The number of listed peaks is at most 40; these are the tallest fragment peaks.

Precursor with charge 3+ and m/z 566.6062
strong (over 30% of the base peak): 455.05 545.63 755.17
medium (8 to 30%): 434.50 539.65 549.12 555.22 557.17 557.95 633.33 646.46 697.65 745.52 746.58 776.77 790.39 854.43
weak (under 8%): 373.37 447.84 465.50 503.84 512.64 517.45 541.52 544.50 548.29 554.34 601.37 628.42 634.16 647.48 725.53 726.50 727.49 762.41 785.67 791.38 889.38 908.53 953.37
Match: (ac)-M(ox)DKGQGDYVEKLEK [almost certain, 99%]
Error: -0.6 ppm; Matched intensity: 46%; Cleavages seen: 8 of 13; Neutral mass: 1696.797 Da; Residues the ladder does not order: G4-D7, K11-E13
Ions assigned: 373.37: y6^2+; 455.05: y7^2+; 517.45: y4; 601.37: b5-NH3; 628.42: y5-H2O; 633.33: y11^2+; 646.46: y5; 647.48: y5 iso1; 697.65: y12^2+; 745.52: y6; 746.58: y6 iso1; 755.17: y13^2+; 776.77: b13^2+; 790.39: b7; 791.38: b7 iso1; 908.53: y7; 953.37: b8

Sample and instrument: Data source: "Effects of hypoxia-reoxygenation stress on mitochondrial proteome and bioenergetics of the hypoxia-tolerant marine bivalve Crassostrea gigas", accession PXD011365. The sample under study is from Magallana gigas. Sample details: material: gill mitochondria. The peptides result from digestion with trypsin. Fragmentation: CID. The fragment scans are low resolution (about ±0.5 m/z).